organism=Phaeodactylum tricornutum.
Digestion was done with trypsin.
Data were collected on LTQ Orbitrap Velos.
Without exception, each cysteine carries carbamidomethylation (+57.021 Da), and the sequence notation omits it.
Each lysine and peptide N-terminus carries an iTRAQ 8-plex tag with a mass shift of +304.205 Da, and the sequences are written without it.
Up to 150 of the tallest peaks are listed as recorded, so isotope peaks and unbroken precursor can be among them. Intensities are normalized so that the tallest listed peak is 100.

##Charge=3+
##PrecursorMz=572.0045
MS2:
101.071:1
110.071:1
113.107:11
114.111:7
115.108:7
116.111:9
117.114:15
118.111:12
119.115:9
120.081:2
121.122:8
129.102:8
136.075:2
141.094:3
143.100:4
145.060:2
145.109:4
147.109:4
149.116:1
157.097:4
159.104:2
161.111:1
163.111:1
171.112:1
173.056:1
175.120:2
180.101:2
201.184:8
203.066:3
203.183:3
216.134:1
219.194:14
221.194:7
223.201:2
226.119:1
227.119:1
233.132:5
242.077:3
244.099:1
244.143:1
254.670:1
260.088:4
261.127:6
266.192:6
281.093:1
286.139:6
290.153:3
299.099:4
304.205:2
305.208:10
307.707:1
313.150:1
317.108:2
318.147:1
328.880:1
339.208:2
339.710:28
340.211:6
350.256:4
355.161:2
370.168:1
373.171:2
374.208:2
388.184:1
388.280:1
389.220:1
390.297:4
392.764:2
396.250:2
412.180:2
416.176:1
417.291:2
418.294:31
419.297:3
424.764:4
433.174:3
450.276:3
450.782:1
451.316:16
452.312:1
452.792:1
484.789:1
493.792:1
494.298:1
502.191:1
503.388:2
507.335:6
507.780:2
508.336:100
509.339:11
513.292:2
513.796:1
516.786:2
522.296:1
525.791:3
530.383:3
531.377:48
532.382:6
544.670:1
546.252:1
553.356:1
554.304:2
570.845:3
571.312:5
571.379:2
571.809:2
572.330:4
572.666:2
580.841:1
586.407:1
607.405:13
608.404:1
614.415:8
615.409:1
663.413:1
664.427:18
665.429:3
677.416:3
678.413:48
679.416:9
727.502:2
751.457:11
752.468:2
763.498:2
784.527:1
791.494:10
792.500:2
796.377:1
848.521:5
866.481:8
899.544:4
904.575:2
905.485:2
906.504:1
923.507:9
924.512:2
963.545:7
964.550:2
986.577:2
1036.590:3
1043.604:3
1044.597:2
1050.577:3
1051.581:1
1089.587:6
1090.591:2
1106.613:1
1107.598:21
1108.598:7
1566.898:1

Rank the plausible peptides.
LLM[+15.9949]IGDSGVGK - 0.99

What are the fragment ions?
113.107	reporter ion
114.111	reporter ion
115.108	reporter ion
116.111	reporter ion
117.114	reporter ion
118.111	reporter ion
119.115	reporter ion
121.122	reporter ion
129.102	int. GV-CO
145.060	int. SG
157.097	int. GV
171.112	int. IG
173.056	int. GD
203.066	int. DS
233.132	int. LM[+15.9949]-CO
242.077	int. GDS-H2O
254.670	y2^2
260.088	int. GDS
261.127	int. LM[+15.9949]
286.139	int. IGD
304.205	y3^2
317.108	int. GDSG
318.147	int. M[+15.9949]IG
373.171	int. IGDS
374.208	int. LM[+15.9949]I
390.297	a1
418.294	b1
419.297	b1 M+1
433.174	int. M[+15.9949]IGD
451.316	y1
503.388	a2
508.336	y2
509.339	y2 M+1
531.377	b2
532.382	b2 M+1
607.405	y3
608.404	y3 M+1
614.415	b3-CH4SO
664.427	y4
665.429	y4 M+1
678.413	b3
679.416	b3 M+1
727.502	b4-CH4SO
751.457	y5
763.498	a4
791.494	b4
792.500	b4 M+1
848.521	b5
866.481	y6
899.544	b6-CH4SO
923.507	y7
924.512	y7 M+1
963.545	b6
964.550	b6 M+1
986.577	b7-CH4SO
1036.590	y8
1043.604	b8-CH4SO
1050.577	b7
1051.581	b7 M+1
1089.587	b8-H2O
1090.591	b8-H2O M+1
1107.598	b8
1108.598	b8 M+1

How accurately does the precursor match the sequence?
With a calculated m/z of 572.0058, the error comes to -2.3 ppm.

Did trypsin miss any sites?
Count: 0.

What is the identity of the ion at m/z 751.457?
m/z 751.457 represents y5, namely the last 5 residues (SGVGK), charge 1+.

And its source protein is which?
Ras-related protein Rab-1 (PTTT1_LOCUS31485, A0A8J9SAD2), residues 16 to 26.